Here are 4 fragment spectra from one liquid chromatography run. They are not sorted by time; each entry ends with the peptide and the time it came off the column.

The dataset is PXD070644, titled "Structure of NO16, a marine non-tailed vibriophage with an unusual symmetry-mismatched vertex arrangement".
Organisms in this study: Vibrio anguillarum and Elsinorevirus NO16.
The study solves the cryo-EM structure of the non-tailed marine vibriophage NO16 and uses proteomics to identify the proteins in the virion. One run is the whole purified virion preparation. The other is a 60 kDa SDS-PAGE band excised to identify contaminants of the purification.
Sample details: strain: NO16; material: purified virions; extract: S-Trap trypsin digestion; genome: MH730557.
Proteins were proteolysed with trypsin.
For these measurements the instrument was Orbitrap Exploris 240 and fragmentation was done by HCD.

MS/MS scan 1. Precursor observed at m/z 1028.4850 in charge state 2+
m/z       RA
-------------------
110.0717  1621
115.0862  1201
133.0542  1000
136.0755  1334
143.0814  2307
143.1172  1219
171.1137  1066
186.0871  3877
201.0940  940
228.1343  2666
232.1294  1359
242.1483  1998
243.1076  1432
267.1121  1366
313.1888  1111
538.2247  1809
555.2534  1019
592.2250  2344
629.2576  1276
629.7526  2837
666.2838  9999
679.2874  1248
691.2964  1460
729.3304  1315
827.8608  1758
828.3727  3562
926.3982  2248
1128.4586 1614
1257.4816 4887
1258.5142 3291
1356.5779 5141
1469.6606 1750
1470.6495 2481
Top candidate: HEN(+0.98)GVQPYSDEVINAGIAAA
Match confidence: 95%
Peak annotations:
imm(H) 110.07
imm(Y) 136.08
y2-18 143.08
int GI-28 143.12
int GI 171.11
int NA 186.09
int VQ 228.13
y3 232.13
int AGI 242.15
int NAG 243.11
b2 267.11
int AGIA 313.19
b5 538.22
int PYSDE 592.23
b11(2+) 629.26
b6 666.28
int PYSDEV 691.30
b15(2+) 827.86
b8 926.40
b10 1128.46
b11 1257.48
b12 1356.58
b13 1469.66
Eluted at 47.7 min

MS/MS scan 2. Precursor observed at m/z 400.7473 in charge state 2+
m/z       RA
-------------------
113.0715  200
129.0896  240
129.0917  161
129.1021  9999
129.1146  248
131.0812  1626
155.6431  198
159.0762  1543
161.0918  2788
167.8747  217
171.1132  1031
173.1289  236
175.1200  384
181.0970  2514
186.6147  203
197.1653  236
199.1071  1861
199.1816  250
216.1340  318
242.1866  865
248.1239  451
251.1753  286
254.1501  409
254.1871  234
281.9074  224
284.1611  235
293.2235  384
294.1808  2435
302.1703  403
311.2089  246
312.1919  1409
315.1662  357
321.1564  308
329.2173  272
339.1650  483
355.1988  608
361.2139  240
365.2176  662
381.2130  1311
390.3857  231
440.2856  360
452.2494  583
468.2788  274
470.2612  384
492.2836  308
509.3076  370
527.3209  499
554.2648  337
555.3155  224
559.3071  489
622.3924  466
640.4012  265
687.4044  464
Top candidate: LKPTLSAA
Match confidence: 98%
Peak annotations:
y2 161.09
b2 242.19
y3 248.12
b6-17(2+) 312.19
b4 440.29
y6 559.31
b6-18 622.39
b6 640.40
y7 687.40
Eluted at 44.5 min

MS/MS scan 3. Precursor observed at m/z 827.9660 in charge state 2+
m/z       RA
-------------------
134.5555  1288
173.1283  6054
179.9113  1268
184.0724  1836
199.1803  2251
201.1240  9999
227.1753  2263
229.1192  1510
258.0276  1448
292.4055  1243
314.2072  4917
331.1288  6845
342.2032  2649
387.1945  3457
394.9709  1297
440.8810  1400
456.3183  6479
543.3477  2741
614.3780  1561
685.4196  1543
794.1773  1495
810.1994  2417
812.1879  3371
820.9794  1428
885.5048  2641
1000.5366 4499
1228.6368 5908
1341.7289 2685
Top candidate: SLLIDIDEAAASPVLK
Match confidence: 99%
Peak annotations:
a2 173.13
int LL-28 199.18
b2 201.12
int LL 227.18
int ID 229.12
b3 314.21
int LID 342.20
y4 456.32
y5 543.35
y6 614.38
y7 685.42
y9 885.50
y10 1000.54
y12 1228.64
y13 1341.73
Eluted at 49.4 min

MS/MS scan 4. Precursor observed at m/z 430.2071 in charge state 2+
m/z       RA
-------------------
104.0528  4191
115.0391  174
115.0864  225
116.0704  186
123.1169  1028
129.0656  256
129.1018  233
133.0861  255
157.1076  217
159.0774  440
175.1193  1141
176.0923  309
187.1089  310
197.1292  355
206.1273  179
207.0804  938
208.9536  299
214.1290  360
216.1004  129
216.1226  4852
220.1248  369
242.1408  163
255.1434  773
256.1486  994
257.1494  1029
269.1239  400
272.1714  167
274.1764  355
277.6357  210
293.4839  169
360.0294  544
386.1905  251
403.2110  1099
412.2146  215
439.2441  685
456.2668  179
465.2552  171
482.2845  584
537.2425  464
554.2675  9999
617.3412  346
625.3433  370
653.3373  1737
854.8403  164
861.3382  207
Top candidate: RGPQDVMG
Match confidence: 90%
Peak annotations:
imm(M) 104.05
y2 207.08
b2 214.13
b4(2+) 220.12
b5-17(2+) 269.12
b5(2+) 277.64
b4 439.24
b5-17 537.24
b5 554.27
a6 625.34
b6 653.34
Eluted at 38.8 min